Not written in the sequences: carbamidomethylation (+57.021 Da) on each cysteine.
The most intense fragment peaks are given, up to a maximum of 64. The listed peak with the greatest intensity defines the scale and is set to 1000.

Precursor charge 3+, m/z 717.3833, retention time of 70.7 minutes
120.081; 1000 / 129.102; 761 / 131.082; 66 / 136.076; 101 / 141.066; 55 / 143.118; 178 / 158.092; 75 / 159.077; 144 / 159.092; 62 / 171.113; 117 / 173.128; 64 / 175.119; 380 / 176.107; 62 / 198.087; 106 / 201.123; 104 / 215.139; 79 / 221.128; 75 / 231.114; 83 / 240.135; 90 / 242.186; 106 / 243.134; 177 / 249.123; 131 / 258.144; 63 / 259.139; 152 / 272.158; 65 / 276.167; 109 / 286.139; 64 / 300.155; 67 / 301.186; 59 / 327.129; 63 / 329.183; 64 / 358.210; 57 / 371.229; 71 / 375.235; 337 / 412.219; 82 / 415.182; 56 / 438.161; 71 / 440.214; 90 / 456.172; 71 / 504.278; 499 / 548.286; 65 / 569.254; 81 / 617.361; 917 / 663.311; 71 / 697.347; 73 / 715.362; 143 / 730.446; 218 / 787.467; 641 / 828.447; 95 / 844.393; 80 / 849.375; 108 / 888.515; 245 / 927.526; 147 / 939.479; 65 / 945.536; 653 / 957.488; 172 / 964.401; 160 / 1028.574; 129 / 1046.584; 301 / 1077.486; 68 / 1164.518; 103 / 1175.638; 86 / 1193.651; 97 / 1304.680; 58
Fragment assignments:
120.08	F immonium
131.08	int GT-28
141.07	int GT-18
143.12	int GL-28
158.09	y1-17
159.08	int GT
171.11	int GL
173.13	int VT-28
175.12	y1
201.12	int VT
215.14	int LE-28
221.13	int FT-28
231.11	int FT-18
240.14	int KE-18
242.19	b2
243.13	int LE
249.12	int FT
258.14	int KE
259.14	y2-17
272.16	int TGL
276.17	y2
300.16	int GLE
329.18	int GTGL
358.21	y3-17
371.23	b3
375.24	y3
504.28	y4
617.36	y5
697.35	b7-18
715.36	b7
730.45	y6
787.47	y7
828.45	b8
888.52	y8
927.53	y9-18
939.48	b9-18
945.54	y9
957.49	b9
1028.57	y10-18
1046.58	y10
1175.64	y11-18
1193.65	y11
1304.68	y12-18
Sequences that fit:
- IKEEGTGLEFTGTGIIEVTR | 98%
Formula: C94H156N24O33 | Error: +0.7 ppm | Share of listed intensity explained: 78% | Order not shown by the fragments: I1-K2, E4-G7

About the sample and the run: Digest: trypsin. Measurements were performed with Q Exactive as the instrument.